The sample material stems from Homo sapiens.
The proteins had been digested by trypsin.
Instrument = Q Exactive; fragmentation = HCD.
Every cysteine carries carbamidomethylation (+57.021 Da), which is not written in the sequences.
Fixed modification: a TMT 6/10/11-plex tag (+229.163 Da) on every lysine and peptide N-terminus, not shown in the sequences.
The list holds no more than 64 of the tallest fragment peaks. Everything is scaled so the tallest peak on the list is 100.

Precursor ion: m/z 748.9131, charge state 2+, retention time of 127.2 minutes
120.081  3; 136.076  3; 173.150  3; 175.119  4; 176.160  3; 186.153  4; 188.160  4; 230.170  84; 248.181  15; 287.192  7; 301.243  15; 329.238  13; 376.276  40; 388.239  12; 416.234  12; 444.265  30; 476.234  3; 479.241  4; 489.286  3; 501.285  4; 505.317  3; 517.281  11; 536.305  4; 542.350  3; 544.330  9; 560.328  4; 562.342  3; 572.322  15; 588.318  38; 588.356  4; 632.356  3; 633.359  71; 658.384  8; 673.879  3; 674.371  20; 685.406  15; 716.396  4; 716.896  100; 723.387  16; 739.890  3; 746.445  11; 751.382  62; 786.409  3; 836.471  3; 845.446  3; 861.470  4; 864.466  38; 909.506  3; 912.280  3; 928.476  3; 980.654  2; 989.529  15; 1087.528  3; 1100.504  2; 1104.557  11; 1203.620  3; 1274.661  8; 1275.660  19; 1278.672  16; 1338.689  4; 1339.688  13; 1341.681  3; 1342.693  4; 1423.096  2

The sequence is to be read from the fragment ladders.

At charge 2+, a precursor m/z of 748.9131 gives a neutral mass of 1495.812 Da.

y ions read from the C-terminal end; the starting point is water plus a proton (19.018):
y1 376.276: +357.258 = K(+229.16)
y2 536.305: +160.029 = C(+57.02)
y3 633.359: +97.054 = P
y4 746.445: +113.086 = L/I
y5 909.506: +163.061 = Y
What remains between the final y ion and the whole peptide (MH+)? 587.31 = residues not identified by this step

b-ion ladder, read starting at the N-terminus, from a single proton (1.007):
b1 287.192: +286.185 = G with the terminal +229.16
b2 416.234: +129.042 = E
b3 517.281: +101.047 = T
b4 588.318: +71.037 = A
b5 751.382: +163.064 = Y
b6 864.466: +113.084 = L/I
From the last b ion to the whole peptide (MH+, less water): 614.34 = residues not identified by this step

The assignment is GETAYLPCK, and calculation gives its mass as 1495.811 Da. The masses do not tell L from I, so that choice is not read from the ladders.

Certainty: confident, 99%
Fragment matches: y1 = 376.28 | y2 = 536.31 | y3 = 633.36 | y4 = 746.45 | y5 = 909.51 | b1 = 287.19 | b2 = 416.23 | b3 = 517.28 | b4 = 588.32 | b5 = 751.38 | b6 = 864.47 | a2 = 388.24 | a3 = 489.29 | a4 = 560.33 | a5 = 723.39 | a6 = 836.47 | immonium Y = 136.08 | tag ion = 230.17